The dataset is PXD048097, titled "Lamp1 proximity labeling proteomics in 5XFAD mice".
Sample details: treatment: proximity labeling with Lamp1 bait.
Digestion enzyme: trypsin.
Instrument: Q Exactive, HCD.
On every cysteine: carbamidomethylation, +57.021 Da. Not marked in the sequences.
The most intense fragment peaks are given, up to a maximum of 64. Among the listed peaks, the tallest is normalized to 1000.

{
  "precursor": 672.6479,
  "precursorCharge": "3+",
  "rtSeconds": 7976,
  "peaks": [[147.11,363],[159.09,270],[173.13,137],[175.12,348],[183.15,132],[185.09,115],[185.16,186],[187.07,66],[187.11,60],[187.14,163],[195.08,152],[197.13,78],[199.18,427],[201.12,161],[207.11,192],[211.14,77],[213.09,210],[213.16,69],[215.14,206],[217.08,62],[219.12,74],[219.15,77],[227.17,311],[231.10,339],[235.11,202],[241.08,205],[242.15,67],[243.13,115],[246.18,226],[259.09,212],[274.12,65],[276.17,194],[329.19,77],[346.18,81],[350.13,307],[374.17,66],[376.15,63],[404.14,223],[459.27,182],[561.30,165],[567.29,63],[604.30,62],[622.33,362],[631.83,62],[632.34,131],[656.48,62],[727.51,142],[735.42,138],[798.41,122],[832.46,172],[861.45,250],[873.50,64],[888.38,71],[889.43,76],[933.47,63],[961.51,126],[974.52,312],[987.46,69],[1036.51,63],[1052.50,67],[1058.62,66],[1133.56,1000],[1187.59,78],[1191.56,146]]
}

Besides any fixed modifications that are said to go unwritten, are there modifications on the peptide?
None to report.

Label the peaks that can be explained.
  147.11 y1
  246.18 y2
  561.30 y4
  632.34 y5
  889.43 y7
  1036.51 y8
  1133.56 y9
  567.29 y9²⁺
  259.09 b2
  622.33 y10-H2O²⁺
  241.08 b2-H2O
  404.14 b3-H2O
  231.10 a2
  350.13 YAD internal
  374.17 PFE internal
  159.09 Imm-W

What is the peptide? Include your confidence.
EEYADFKPFEQAWEVK [99%]

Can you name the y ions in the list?
y1, y2, y4, y5, y7, y8 and y9.